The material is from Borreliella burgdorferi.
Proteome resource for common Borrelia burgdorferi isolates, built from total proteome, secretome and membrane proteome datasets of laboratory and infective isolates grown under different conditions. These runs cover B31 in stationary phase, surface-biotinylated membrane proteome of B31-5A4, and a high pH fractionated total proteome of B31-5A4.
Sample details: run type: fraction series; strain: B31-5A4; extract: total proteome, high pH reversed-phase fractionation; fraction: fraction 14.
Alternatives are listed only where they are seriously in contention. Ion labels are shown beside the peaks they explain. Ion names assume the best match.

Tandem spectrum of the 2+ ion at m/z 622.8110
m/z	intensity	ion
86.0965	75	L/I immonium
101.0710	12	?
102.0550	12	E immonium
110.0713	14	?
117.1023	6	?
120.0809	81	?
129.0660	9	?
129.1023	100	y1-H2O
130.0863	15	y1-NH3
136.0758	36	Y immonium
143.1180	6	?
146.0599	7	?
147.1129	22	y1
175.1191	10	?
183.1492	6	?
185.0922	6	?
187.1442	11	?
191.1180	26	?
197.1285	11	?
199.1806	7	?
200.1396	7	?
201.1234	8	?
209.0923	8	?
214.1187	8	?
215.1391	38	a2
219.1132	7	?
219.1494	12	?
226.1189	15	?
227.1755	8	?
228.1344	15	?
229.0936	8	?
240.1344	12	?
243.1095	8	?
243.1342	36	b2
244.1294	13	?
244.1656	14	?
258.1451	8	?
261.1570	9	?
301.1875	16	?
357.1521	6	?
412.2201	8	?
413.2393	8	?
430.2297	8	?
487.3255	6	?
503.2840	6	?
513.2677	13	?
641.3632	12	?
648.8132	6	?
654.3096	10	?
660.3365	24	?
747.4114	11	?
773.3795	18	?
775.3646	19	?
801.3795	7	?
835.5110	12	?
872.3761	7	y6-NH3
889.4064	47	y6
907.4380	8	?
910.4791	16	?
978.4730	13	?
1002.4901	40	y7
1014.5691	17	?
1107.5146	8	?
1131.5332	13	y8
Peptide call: IEILKEEY[Phospho]K
How sure: 0.98
Other candidates: nothing close
Elemental formula: C54H90N11O20P | Calculated mass: 1243.6101 Da | Error: -2.1 ppm | Intensity explained: 41% | Cleavages seen: 4 of 8 | Measured neutral mass: 1243.607 Da | Order taken from the database: L4-Y8